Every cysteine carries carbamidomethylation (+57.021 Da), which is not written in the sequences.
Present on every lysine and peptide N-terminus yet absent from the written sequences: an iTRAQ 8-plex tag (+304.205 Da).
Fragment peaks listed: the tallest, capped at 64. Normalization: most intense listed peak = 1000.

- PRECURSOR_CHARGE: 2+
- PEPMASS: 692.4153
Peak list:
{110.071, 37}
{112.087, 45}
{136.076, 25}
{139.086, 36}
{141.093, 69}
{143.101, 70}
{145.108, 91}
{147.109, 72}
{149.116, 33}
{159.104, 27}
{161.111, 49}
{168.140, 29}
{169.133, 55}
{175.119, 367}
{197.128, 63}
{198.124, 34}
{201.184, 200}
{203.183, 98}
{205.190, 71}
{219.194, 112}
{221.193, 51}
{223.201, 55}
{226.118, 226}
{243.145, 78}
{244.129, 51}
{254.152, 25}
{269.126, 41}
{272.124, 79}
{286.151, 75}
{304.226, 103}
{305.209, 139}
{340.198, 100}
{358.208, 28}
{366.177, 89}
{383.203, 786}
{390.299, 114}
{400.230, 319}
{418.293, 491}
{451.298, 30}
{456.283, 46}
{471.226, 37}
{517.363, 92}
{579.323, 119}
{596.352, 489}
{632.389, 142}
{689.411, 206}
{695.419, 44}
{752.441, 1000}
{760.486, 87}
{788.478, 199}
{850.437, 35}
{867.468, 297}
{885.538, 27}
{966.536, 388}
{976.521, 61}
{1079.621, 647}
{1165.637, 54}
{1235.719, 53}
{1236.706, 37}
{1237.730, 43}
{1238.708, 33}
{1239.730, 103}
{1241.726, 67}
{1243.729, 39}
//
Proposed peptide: LVN[+0.9840]GVPVPQR (99%)
Mods: deamidation on N3
Elemental formula: C55[13C]7H106N17[15N]O17
Precursor error: -2.0 ppm
Share of listed intensity explained: 66%
Bonds covered: 8 of 9
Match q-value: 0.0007
Protein's organism: Phaeodactylum tricornutum
Order taken from the database: P8-Q9
Peaks accounted for: Imm-R-NH3 at 112.087, int(VP-CO) at 169.133, y1 at 175.119, int(VP) at 197.128, int(PQ-CO) at 198.124, int(PQ) at 226.118, int(GVP) at 254.152, int(VN[+0.9840]G) at 272.124, y2-NH3 at 286.151, y3-NH3 at 383.203, a1 at 390.299, y3 at 400.230, b1 at 418.293, b2 at 517.363, y5-NH3 at 579.323, y5 at 596.352, b3 at 632.389, b4 at 689.411, y6 at 695.419, y7 at 752.441, a5 at 760.486, b5 at 788.478, y8-NH3 at 850.437, y8 at 867.468, b6 at 885.538, y9 at 966.536

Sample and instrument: Derived from Phaeodactylum tricornutum. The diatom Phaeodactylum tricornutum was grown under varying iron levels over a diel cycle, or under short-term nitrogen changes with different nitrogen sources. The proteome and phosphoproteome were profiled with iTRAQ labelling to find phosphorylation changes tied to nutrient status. The proteins underwent trypsin digestion. Spectra from LTQ Orbitrap Velos.